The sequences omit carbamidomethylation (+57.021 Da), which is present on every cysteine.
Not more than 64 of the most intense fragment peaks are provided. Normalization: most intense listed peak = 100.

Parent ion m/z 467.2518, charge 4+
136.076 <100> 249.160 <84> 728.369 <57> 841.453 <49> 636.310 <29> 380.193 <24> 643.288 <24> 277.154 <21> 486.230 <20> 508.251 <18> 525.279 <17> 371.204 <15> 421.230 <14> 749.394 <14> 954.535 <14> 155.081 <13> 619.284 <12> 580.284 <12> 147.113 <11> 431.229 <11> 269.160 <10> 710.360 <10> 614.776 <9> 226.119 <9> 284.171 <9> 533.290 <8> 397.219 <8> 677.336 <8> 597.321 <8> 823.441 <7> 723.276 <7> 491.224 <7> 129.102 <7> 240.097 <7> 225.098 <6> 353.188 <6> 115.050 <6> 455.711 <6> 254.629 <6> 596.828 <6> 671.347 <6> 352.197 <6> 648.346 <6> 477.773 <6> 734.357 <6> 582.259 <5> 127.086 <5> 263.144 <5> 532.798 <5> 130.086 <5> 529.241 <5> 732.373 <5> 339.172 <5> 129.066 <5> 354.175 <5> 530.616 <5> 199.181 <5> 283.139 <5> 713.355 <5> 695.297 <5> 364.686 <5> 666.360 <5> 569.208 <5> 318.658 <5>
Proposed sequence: YLPGPQQQIIK[GG]DSHK
Reliability: 99%
Modifications: a diglycine remnant of ubiquitin on K11; Formula: C83H132N24O25; Theoretical neutral mass: 1864.9795 Da; Mass error: -0.8 ppm; Intensity explained: 72%; Backbone bonds with an ion: 9 of 14; Observed mass: 1864.978 Da; Order taken from the database: Y1-L2, P3-G4, P5-Q8
Peak annotations: 127.086 int PG-CO | 129.102 y1-H2O | 130.086 y1-NH3 | 136.076 immonium Y | 147.113 y1 | 155.081 int PG | 225.098 int SH | 226.119 int PQ | 249.160 a2 | 277.154 b2 | 283.139 int GPQ | 284.171 y2 | 354.175 y3-NH3 | 364.686 y5^2 | 371.204 y3 | 380.193 int PGPQ | 421.230 y6^2 | 431.229 b4 | 477.773 y7^2 | 486.230 y4 | 508.251 int PGPQQ | 530.616 y13^3 | 532.798 y8-H2O^2 | 533.290 y8-NH3^2 | 582.259 int K[GG]DSH | 596.828 y9-H2O^2 | 597.321 y9-NH3^2 | 636.310 int PGPQQQ | 710.360 y5-H2O | 728.369 y5 | 823.441 y6-H2O | 841.453 y6 | 954.535 y7

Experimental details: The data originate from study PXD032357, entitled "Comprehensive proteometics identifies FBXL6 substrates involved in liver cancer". Sample: Mus musculus. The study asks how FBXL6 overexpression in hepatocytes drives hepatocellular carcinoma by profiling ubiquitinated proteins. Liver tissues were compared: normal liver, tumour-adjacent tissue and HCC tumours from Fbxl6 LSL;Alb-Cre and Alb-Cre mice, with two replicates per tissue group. Experimental condition: material: liver tissue; health: hepatocellular carcinoma. The peptides result from digestion with trypsin. Tandem mass spectra were obtained on Orbitrap Fusion by means of HCD fragmentation.